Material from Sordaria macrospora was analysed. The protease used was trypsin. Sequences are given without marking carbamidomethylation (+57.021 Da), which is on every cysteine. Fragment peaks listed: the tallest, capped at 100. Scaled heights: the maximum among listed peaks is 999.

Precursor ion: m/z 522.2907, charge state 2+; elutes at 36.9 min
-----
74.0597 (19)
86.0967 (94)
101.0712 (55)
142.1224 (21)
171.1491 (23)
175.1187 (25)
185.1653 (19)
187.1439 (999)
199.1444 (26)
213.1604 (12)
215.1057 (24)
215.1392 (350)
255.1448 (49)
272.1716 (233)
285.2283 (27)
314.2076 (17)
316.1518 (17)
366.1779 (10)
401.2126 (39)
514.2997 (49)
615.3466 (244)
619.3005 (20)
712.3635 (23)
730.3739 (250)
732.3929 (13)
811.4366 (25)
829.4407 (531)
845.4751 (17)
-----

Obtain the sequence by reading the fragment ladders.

Given a precursor m/z of 522.2907 and a charge of 2+, the neutral mass equals 1042.567 Da.

y series from the C-terminal end, starting value H2O + H+ (19.018):
y1 175.1187: +156.1009 = R
y2 272.1716: +97.0529 = P
y3 401.2126: +129.0410 = E
y4 514.2997: +113.0871 = L/I
y5 615.3466: +101.0469 = T
y6 730.3739: +115.0273 = D
y7 829.4407: +99.0668 = V
Subtract the last y ion from the whole peptide (MH+): 214.13 = maybe L/I + T; order not shown

From the N-terminus, the b series, with one proton (1.007) as its origin:
b2 215.1392: +214.1319 = maybe L/I + T; order not shown
b3 314.2076: +99.0684 = V

What the steps support is {214.1319}VDTLEPR; they leave the rest open. Read L as L or I.

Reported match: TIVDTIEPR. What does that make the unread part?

214.1319: TI, 214.132 by calculation
The peptide's calculated mass is 1042.566 Da.

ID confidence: 99%
Matched peaks: 74.0597 a1 | 86.0967 imm L/I | 175.1187 y1 | 185.1653 int(IV-CO) | 187.1439 a2 | 213.1604 int(IV) | 215.1392 b2 | 255.1448 y2-NH3 | 272.1716 y2 | 314.2076 b3 | 316.1518 int(VDT) | 401.2126 y3 | 514.2997 y4 | 615.3466 y5 | 712.3635 y6-H2O | 730.3739 y6 | 811.4366 y7-H2O | 829.4407 y7